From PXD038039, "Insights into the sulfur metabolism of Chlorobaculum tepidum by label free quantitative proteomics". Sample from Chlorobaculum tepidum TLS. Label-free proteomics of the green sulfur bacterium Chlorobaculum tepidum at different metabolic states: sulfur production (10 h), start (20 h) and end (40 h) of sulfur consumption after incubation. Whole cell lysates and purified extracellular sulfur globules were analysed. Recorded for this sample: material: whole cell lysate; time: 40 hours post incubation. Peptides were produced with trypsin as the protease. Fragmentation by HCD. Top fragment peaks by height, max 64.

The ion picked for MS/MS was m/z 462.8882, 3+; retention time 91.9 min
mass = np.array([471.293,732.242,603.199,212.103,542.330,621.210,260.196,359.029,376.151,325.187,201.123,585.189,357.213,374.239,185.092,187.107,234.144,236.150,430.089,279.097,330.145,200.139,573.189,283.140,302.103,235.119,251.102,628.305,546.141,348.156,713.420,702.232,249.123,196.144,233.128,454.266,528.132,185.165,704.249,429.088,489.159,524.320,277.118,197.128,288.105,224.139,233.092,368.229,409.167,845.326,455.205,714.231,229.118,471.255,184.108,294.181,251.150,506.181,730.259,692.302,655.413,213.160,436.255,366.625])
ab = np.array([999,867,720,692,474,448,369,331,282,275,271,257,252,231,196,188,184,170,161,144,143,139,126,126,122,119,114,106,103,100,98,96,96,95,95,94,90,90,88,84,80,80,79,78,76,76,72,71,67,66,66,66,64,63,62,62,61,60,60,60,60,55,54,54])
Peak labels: [(260.196, "y2"), (374.239, "y3"), (471.293, "y4"), (236.150, "y4++"), (542.330, "y5"), (655.413, "y6"), (187.107, "b2"), (489.159, "b4"), (603.199, "b5"), (732.242, "b6"), (845.326, "b7"), (357.213, "y3-NH3"), (454.266, "y4-NH3"), (585.189, "b5-H2O"), (714.231, "b6-H2O"), (704.249, "a6"), (184.108, "internal-PN-CO"), (212.103, "internal-PN"), (283.140, "internal-APN"), (325.187, "internal-PNL"), (546.141, "internal-YD[Cation:Al]NE")]
Assignment: SVYDNEIAPNLK, carrying an aluminium ion in place of three protons (+23.958 Da) at an undetermined site (prob. 90%)